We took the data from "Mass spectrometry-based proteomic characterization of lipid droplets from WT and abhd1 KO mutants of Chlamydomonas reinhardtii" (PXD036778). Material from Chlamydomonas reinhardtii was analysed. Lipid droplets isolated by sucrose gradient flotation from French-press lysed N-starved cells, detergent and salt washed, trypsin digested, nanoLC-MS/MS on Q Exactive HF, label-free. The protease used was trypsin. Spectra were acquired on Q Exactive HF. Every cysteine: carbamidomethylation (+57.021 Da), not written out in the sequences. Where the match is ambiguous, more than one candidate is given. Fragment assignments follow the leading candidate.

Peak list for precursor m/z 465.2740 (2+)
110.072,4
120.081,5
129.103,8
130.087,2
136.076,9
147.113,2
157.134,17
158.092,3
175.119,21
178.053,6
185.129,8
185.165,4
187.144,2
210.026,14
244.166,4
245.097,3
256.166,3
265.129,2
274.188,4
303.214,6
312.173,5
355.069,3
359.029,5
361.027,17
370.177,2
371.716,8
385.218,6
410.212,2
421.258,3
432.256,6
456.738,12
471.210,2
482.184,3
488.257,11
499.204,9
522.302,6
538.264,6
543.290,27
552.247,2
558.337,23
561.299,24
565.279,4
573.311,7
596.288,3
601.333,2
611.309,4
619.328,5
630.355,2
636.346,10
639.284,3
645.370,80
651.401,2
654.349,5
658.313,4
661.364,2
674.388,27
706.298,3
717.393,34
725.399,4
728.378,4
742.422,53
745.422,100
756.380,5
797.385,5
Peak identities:
745.422: y6+
543.290: y4-H2O+
674.388: y5+
561.299: y4+
175.119: y1+
157.134: a2+
185.129: b2+
432.256: y3+
303.214: y2+
158.092: y1-NH3+
256.166: b3+
What it could be:
1. AIAIEEKR	0.99
Modified residues: none
Formula: C40H72N12O13
Precursor mass error: -0.8 ppm
Intensity explained: 35%
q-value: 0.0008
Protein match: NADH dehydrogenase [ubiquinone] 1 beta subcomplex subunit 7 (CHLRE_06g278188v5, Q6UKY7)
Taxon: Chlamydomonas reinhardtii
Neutral mass: 928.533 Da
Cleavage: one end was not made by the enzyme